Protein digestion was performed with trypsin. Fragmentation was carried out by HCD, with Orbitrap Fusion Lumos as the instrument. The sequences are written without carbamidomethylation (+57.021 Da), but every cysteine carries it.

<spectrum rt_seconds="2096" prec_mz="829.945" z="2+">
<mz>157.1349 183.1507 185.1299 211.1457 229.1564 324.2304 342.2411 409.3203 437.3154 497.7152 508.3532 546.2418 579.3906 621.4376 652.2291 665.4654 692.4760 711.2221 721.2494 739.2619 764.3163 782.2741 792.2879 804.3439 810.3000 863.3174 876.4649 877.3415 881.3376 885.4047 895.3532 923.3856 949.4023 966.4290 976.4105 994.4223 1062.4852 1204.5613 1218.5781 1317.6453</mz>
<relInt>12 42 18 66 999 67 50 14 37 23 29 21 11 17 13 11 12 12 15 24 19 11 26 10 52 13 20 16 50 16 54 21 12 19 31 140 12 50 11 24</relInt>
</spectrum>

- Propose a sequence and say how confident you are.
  {"AIASCTCMVPLLLPL": "99%"}

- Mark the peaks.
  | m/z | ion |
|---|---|
| 157.1349 | a(2) |
| 185.1299 | b(2) |
| 211.1457 | y(2)-18 |
| 229.1564 | y(2) |
| 324.2304 | y(3)-18 |
| 342.2411 | y(3) |
| 437.3154 | y(4)-18 |
| 665.4654 | y(6) |
| 764.3163 | b(7) |
| 877.3415 | b(8)-18 |
| 895.3532 | b(8) |
| 966.4290 | a(9) |
| 976.4105 | b(9)-18 |
| 994.4223 | b(9) |
| 1204.5613 | b(11) |
| 1317.6453 | b(12) |

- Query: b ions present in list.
  b2, b7, b8, b9, b11 and b12.

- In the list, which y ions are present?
  y2, y3 and y6.

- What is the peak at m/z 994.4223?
  Ion b(9) is the peak at m/z 994.4223: the first 9 residues (AIASCTCMV), charge 1+.